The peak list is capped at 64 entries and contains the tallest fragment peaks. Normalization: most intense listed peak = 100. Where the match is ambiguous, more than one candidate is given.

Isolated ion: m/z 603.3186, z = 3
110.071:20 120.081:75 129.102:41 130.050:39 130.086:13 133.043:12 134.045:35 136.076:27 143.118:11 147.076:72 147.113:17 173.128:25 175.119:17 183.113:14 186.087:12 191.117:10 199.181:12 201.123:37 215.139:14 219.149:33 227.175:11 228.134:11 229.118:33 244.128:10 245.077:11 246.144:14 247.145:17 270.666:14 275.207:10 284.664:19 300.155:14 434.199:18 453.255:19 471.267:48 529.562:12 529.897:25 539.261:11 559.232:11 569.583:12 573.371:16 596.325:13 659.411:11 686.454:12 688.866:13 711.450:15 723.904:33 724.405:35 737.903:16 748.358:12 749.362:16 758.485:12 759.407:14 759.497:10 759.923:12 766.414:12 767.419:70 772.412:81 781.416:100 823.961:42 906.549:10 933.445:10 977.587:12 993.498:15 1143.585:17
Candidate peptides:
  VFANASDSAC(cam)VIGLQKK (prob. 90%)
Modifications: carbamidomethylation on C10; Intensity explained: 18%; Cleavages seen: 6 of 16; From protein: ATP-dependent 6-phosphofructokinase, liver type (PFKL, A1A4J1); Location: 699-715; Taxon: Bos taurus; Observed mass: 1806.934 Da; Stretches of unproven order: V1-F2, A3-N4, A5-V11, G13-Q15
Marked peaks:
120.081	F immonium
129.102	y1-H2O
130.086	y1-NH3
133.043	C(cam) immonium
147.113	y1
219.149	a2
247.145	b2
275.207	y2
573.371	y5
686.454	y6
688.866	y13^2

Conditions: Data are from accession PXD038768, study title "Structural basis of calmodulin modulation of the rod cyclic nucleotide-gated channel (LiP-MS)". The sample was taken from Bos taurus. The sample was digested using trypsin. Instrument: Orbitrap Exploris 480 (fragmentation by HCD).